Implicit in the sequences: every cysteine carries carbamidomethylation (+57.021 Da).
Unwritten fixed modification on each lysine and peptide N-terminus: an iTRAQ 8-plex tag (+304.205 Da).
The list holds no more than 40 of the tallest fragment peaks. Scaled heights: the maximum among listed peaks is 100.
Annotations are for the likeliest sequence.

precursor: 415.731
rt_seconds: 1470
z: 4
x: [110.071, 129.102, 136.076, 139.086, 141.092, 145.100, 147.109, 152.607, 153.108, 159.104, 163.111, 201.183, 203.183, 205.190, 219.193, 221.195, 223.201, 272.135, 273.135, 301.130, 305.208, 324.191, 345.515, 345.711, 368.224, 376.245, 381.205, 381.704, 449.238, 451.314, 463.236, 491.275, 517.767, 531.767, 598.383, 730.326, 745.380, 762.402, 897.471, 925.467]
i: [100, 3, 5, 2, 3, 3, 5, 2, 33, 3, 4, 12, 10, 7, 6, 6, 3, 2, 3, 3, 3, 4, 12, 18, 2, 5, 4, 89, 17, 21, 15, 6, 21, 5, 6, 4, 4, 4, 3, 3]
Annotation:
110.071: immonium H
136.076: immonium Y
272.135: DR internal
273.135: YH-CO internal
301.130: YH internal
305.208: cleaved tag
324.191: b3^2
368.224: y3^2
376.245: b1
381.704: b4^2
451.314: y1
463.236: b5^2
491.275: b2
531.767: b6^2
598.383: y2
745.380: b4-NH3
762.402: b4
897.471: a5
925.467: b5
Peptide candidates: {"ADRDYHFK": "99%"}
Mods: only the fixed ones; Calculated mass: 1658.8990 Da; Matched intensity: 61%; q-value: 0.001; Observed mass: 1658.895 Da

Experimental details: The material is from Capra hircus. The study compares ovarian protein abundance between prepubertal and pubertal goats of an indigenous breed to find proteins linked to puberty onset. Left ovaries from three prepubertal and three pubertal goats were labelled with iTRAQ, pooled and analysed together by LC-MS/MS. Recorded for this sample: strain: Anhui white goat; material: ovary; itraq mix: prepubertal and pubertal ovaries. Proteins were cut into peptides with trypsin. Instrument: Q Exactive HF.